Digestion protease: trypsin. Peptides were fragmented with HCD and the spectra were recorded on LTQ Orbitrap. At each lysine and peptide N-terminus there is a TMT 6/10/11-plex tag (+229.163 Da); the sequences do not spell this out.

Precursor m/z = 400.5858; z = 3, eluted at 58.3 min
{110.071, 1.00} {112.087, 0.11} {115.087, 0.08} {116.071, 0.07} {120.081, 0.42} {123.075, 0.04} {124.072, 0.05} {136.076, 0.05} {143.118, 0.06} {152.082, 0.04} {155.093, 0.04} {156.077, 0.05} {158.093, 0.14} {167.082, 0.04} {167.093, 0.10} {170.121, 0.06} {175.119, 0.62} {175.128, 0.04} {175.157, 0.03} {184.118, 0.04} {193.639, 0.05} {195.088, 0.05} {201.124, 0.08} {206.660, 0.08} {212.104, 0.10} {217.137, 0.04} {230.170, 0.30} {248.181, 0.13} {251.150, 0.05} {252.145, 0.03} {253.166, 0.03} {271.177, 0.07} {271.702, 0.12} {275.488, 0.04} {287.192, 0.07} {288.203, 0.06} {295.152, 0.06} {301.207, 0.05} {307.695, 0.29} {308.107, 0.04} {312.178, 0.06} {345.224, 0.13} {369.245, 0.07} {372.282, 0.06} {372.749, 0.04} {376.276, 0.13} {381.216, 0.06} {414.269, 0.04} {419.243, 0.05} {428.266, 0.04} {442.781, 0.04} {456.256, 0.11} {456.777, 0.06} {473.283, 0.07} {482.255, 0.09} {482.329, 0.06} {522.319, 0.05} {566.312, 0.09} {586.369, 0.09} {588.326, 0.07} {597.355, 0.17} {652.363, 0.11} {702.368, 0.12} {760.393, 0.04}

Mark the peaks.
y1 175.12, intact tag 230.17, b3++ 307.70, b3-NH3 597.36, y1-NH3 158.09, y3 345.22, imm(R-NH3) 112.09, y4-NH3 456.26, y5 586.37, y2-NH3 271.18, y4 473.28, b2-NH3 482.33, y2 288.20, b6++ 456.78, b1++ 193.64, b5++ 428.27

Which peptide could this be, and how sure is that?
RLDLQGIR
Probability: 0.99

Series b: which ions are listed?
b1, b3, b5 and b6.

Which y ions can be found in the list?
y1, y2, y3, y4 and y5.

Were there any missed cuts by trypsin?
Yes; the enzyme missed 1, after R1.

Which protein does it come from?
Tetratricopeptide repeat protein 17 (TTC17, Q96AE7), residues 801 to 808.